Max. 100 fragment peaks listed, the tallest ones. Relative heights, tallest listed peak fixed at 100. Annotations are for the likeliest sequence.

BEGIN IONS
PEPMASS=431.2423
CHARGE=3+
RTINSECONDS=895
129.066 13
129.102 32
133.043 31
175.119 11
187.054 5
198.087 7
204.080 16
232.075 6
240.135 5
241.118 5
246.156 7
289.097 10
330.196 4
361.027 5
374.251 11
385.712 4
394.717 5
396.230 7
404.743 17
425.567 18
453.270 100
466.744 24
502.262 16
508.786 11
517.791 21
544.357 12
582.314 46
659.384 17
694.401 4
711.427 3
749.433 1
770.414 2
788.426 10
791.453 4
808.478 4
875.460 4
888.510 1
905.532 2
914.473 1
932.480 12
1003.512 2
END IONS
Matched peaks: 175.119 y1 +R, 711.427 y6, 808.478 y7 +P, 404.743 y7 2+, 905.532 y8 +P, 453.270 y8 2+, 517.791 y9 2+ +E, 582.314 y10 2+ +E, 694.401 y6-NH3, 791.453 y7-NH3, 396.230 y7-NH3 2+, 888.510 y8-NH3, 508.786 y9-H2O 2+, 240.135 b2-H2O, 241.118 b2-NH3, 1003.512 b9-NH3, 502.262 b9-NH3 2+, 425.567 precursor-NH3 3+
Best hit: KEEPPPSRVPR (99%)
Modified residues: none
Monoisotopic mass: 1290.7044 Da
Cleavages seen: 6 of 10
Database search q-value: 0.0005
Protein match: Arf-GAP with Rho-GAP domain, ANK repeat and PH domain-containing protein 1 (ARAP1, Q96P48)
Organism: Homo sapiens
Residues the ladder does not order: P6-P10

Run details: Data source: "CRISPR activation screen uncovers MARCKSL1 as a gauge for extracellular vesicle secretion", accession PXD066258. The sample comes from Homo sapiens. The peptides come from proteins digested with trypsin. These are HCD spectra.